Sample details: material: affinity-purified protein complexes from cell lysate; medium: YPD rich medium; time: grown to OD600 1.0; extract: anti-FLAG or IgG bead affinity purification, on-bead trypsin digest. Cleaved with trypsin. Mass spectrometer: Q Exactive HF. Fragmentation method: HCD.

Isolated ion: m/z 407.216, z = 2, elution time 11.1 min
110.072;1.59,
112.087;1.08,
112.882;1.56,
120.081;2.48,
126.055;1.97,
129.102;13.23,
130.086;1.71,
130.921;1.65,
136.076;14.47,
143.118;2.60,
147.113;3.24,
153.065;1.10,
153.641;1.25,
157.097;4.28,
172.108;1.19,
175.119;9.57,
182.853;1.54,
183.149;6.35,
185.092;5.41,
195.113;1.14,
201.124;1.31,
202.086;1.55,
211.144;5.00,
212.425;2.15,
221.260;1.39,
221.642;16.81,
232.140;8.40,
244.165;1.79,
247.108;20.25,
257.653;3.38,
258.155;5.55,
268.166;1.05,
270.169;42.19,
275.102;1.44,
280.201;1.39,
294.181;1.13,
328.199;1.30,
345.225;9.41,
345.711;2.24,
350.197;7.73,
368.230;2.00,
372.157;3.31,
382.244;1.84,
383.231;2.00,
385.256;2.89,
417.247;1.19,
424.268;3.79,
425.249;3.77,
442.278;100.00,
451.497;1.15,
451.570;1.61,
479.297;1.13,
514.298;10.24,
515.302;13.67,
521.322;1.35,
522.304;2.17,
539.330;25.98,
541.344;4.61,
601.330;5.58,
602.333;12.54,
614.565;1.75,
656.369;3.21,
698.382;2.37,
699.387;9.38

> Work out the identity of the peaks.
y1 +R (175.119), y3 +VA (345.225), y4 +P (442.278), y4^2 (221.642), y5 +P (539.330), y5^2 (270.169), b2 +[-17.0265]-QY (275.102), b3 +P (372.157), y3-NH3 (328.199), y4-H2O (424.268), y4-NH3 (425.249), y5-NH3 (522.304), a2 (247.108), int PP (195.113), int PVA (268.166), int PPV (294.181), R-NH3 immonium (112.087), Y immonium (136.076)

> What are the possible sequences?
[-17.0265]-QYPPVAR - probable, 90%

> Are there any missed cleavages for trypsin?
No, none.

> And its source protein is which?
Axial budding pattern protein 2 (AXL2, P38928), residues 33 to 39.

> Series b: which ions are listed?
b2 and b3.

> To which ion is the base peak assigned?
The peak at m/z 442.278 comes from y4, that is, the last 4 residues (PVAR), charge 1+.